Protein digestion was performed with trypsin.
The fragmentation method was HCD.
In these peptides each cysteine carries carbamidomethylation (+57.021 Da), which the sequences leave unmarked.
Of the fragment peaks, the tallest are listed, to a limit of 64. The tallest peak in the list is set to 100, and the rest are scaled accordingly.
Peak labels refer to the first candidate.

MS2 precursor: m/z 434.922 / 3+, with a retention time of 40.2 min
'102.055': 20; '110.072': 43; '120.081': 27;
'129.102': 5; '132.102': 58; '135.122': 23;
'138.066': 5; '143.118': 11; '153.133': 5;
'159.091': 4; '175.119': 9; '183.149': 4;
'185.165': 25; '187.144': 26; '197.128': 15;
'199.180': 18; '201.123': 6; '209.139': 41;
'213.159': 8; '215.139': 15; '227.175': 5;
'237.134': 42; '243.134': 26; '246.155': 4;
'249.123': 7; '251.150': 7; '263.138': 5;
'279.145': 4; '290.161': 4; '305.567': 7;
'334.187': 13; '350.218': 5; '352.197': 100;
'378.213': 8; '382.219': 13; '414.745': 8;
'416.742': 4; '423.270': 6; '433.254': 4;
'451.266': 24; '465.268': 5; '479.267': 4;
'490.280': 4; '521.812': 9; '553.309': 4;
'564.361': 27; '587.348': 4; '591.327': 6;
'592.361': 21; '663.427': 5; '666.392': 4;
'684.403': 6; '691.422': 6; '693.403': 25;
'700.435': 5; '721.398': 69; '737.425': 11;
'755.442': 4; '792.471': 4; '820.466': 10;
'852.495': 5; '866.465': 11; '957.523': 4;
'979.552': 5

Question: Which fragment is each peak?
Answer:
| m/z | ion |
|---|---|
| 132.102 | y1+ +L |
| 684.403 | y6+ |
| 755.442 | y7+ +A |
| 852.495 | y8+ +P |
| 215.139 | b2+ +TI |
| 352.197 | b3+ +H |
| 451.266 | b4+ +V |
| 416.742 | b8++ |
| 465.268 | b9++ +P |
| 521.812 | b10++ +I |
| 243.134 | y2-H2O+ |
| 666.392 | y6-H2O+ |
| 737.425 | y7-H2O+ |
| 197.128 | b2-H2O+ |
| 334.187 | b3-H2O+ |
| 433.254 | b4-H2O+ |
| 187.144 | a2+ |
| 423.270 | a4+ |
| 209.139 | int(HV-CO) |
| 237.134 | int(HV) |
| 251.150 | int(IH) |
| 350.218 | int(IHV) |
| 382.219 | int(PAGR) |
| 102.055 | immonium E |
| 110.072 | immonium H |

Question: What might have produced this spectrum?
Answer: TIHVPAGRPIEL 99%

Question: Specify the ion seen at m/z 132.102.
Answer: The annotation at m/z 132.102 is y1+, which stands for the last residue (L), charge 1+.

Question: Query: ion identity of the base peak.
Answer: The ion b3+ gives the peak at m/z 352.197; it corresponds to the first 3 residues (TIH), charge 1+.

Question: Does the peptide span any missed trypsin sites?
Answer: It has none.

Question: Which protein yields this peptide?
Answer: Titin (Ttn, A2ASS6), residues 31536 to 31547.